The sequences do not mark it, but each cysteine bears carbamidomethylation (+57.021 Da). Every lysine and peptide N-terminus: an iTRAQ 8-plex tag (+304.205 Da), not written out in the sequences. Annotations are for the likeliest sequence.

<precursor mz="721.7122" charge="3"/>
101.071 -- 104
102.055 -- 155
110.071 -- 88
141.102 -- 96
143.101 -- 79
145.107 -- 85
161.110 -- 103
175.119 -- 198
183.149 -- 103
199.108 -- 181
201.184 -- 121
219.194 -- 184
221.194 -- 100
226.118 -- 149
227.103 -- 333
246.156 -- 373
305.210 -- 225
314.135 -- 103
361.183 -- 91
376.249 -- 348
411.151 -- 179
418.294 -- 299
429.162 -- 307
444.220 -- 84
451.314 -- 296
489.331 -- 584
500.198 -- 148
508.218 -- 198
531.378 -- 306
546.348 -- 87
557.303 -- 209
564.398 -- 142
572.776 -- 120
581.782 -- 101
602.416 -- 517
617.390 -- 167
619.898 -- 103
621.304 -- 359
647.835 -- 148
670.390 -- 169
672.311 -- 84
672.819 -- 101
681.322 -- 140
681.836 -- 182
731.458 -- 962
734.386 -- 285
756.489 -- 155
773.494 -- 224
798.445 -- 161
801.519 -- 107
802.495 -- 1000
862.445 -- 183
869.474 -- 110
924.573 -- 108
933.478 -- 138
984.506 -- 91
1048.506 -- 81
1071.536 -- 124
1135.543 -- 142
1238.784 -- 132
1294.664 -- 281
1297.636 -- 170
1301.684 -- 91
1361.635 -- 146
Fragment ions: 175.119: y1 +R; 246.156: y2 +A; 361.183: y3 +D; 508.218: y4 +M(ox); 621.304: y5 +I; 734.386: y6 +L; 862.445: y7 +Q; 933.478: y8 +A; 1048.506: y9 +D; 1135.543: y10 +S; 1361.635: y12 +PQ(deam); 681.322: y12++; 376.249: b1 +A; 489.331: b2 +L; 602.416: b3 +L; 731.458: b4 +E; 802.495: b5 +A; 1301.684: b10; 444.220: y4-CH4SO; 557.303: y5-CH4SO; 670.390: y6-CH4SO; 798.445: y7-CH4SO; 984.506: y9-CH4SO; 1071.536: y10-CH4SO; 1297.636: y12-CH4SO; 672.311: y12-H2O++; 199.108: internal-PQ(deam)-CO; 227.103: internal-PQ(deam); 314.135: internal-PQ(deam)S; 429.162: internal-PQ(deam)SD; 500.198: internal-PQ(deam)SDA; 101.071: immonium Q; 102.055: immonium E; 305.210: cleaved tag; 672.819: y12-H2O++ isotope
What it could be:
* ALLEAPQ(deam)SDAQLIM(ox)DAR (confidence 98%)
Modified residues: deamidation on Q7 and oxidation on M14
Chemical formula: C85[13C]7H155N24[15N]O32S
Cleavages seen: 15 of 16
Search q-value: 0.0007
Protein match: Protein transport protein SEC23 (Sec23, B7FP49)
Position in protein: 681-697
Taxon: Phaeodactylum tricornutum
Observed mass: 2162.115 Da

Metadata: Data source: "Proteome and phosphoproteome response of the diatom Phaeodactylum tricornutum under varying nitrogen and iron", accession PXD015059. Sample species: Phaeodactylum tricornutum. The sample: material: cells. Proteins were proteolysed with trypsin. Instrument = LTQ Orbitrap Velos.